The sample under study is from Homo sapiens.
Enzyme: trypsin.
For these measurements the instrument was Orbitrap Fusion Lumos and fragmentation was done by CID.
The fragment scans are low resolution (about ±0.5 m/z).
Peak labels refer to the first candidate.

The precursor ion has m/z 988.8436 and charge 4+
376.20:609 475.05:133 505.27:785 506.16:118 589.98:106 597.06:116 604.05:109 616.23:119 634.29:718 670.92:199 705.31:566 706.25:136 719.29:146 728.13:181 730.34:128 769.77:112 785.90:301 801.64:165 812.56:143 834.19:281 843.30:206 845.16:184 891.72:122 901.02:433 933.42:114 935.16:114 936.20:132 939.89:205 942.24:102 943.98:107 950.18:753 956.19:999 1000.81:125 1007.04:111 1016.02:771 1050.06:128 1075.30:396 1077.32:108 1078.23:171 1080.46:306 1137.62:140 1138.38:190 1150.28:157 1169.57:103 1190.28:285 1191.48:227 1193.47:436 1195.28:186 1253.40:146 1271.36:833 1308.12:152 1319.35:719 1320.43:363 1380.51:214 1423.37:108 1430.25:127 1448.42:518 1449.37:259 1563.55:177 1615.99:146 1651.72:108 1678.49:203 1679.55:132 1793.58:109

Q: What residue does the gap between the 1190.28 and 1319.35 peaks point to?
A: Observed difference: 129.07. Matching residue: glutamate (E). Residue mass: 129.04.

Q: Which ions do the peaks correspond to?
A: y1 +K(+229.16) (376.20), y2 +E (505.27), y3 +E (634.29), y4 +A (705.31), y8 (1193.47), y9++ +F (670.92), y11++ +DD (785.90), y12++ +D (843.30), y13++ +D (901.02), y15++ +DD (1016.02), y16++ +E (1080.46), y17++ +D (1138.38), y18++ +D (1195.28), y19++ +D (1253.40), b7 (730.34), b8 +D (845.16), b10 +DD (1075.30), b11 +D (1190.28), b12 +E (1319.35), b13 +E (1448.42), b14 +D (1563.55), b15 +D (1678.49), b16 +D (1793.58), b19++ +EDD (1077.32), b24++ (1380.51), y3-H2O (616.23), b9-H2O (942.24), y2 13C (506.16), y4 13C (706.25), b12 13C (1320.43), b13 13C (1449.37), b15 13C (1679.55)

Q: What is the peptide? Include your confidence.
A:
- LAADEDDDDDDEEDDDEDDDDDDFDDEEAEEK(+229.16) [0.99]

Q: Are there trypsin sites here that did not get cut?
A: Zero.

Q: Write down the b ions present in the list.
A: b7, b8, b10, b11, b12, b13, b14, b15, b16, b19 and b24.

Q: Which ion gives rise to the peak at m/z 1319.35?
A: Peak at m/z 1319.35, assigned b12: the first 12 residues (LAADEDDDDDDE), charge 1+.